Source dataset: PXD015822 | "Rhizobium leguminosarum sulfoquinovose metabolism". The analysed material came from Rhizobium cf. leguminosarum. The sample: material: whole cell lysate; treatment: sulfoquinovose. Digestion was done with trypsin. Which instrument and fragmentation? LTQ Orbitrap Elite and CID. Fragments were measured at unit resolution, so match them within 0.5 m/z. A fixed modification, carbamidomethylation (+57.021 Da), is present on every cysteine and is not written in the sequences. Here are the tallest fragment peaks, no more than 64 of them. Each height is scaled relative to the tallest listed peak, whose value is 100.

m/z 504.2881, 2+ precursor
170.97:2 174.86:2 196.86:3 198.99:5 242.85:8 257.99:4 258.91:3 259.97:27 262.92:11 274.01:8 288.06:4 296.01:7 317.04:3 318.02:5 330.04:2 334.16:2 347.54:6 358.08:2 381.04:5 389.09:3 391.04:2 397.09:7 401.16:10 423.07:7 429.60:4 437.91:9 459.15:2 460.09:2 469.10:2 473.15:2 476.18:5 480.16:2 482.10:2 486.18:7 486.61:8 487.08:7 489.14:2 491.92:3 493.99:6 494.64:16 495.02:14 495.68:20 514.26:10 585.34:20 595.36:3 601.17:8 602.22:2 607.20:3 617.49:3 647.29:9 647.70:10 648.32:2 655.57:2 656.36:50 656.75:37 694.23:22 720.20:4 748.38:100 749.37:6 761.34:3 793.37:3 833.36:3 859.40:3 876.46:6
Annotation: b2 259.97, y2 288.06, y3 401.16, b3 423.07, b4-H2O 476.18, precursor-H2O++ 495.02, y4 514.26, y5 585.34, b5 607.20, b6 720.20, y6 748.38, y6 M+1 749.37, b7 833.36, y7-NH3 859.40, y7 876.46
ID: MQYALIIR
Match probability: 0.99
Modified residues: none
Elemental formula: C46H78N12O11S
Share of listed intensity explained: 40%
Bond coverage: 7 of 7
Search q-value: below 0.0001
Measured neutral mass: 1006.562 Da
Order not fixed by the main ion series: none